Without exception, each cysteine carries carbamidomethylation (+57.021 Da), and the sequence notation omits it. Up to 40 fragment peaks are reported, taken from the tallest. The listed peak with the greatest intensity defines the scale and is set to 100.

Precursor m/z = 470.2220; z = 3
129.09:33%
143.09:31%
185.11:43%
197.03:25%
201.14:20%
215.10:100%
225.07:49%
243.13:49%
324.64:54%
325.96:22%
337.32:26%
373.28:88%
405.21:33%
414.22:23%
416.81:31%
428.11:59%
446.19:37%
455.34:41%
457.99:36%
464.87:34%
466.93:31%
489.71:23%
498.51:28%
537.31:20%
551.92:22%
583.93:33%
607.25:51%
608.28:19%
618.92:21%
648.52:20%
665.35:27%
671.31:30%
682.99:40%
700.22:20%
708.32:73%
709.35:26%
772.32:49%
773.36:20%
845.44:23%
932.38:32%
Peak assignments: 185.11: y1, 215.10: a2, 225.07: b2-H2O, 243.13: b2, 455.34: y7++, 489.71: y8-H2O++, 498.51: y8++, 583.93: y10++, 648.52: y11++, 671.31: y5, 772.32: y6, 773.36: y6 isotope
Top hit: LEAVSHTSDM[Oxidation]HR[Label:13C(6)15N(4)]
Chance of being right: 99%
Mods: oxidation on M10 and a heavy SILAC label on R12
Elemental formula: C50[13C]6H91N15[15N]4O21S
Monoisotopic mass: 1407.6440 Da
Precursor error: +0.1 ppm
Source protein: Adenylyl cyclase-associated protein 1 (CAP1, Q01518)
Residues: 18-29
Organism: Homo sapiens
Stretches of unproven order: A3-V4, S8-H11

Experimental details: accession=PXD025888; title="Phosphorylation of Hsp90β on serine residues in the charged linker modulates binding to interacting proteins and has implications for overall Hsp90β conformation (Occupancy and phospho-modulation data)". Sample: Homo sapiens. Acquired on Orbitrap Fusion. Expect fragment mass errors of up to 0.5 m/z.